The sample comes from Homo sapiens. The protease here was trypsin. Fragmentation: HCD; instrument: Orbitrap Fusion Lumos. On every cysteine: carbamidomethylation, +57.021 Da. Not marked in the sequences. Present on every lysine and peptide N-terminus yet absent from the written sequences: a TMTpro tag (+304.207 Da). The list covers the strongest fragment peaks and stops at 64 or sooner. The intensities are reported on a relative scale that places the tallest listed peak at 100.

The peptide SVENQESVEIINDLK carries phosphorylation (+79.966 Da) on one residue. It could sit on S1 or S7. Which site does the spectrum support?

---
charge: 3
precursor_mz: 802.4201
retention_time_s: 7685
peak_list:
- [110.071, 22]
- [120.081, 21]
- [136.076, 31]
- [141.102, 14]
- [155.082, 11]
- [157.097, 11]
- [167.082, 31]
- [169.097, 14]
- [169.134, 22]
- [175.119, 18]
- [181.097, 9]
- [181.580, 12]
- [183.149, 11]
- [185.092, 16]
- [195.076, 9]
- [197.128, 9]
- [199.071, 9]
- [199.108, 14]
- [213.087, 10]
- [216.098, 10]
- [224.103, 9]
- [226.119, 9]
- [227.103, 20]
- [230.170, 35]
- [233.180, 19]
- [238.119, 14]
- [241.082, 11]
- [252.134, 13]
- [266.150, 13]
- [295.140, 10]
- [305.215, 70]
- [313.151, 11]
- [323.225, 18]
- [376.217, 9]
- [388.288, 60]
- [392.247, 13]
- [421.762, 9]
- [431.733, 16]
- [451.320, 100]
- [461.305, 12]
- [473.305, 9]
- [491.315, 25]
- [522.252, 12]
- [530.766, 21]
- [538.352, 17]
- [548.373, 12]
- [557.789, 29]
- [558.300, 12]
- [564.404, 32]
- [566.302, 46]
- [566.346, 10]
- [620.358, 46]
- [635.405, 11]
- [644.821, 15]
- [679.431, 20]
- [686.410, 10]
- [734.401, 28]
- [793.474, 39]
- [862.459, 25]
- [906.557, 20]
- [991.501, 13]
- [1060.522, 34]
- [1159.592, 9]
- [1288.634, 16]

A fit to b3 at 620.358, b4 at 734.401 and b5 at 862.459 is obtained with S7 and not with S1. It sits on S7: SVENQES[+79.9663]VEIINDLK.

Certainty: near certain, 99%
Ion assignments: 451.32: y1, 305.22: cleaved tag, 620.36: b3, 793.47: y4, 1060.52: b7-H3PO4, 564.40: y2, 734.40: b4, 862.46: b5, 491.32: b2, 906.56: y5, 679.43: y3, 1288.63: b9-H3PO4, 392.25: b1, 991.50: b6, 473.31: b2-H2O, 1159.59: b8-H3PO4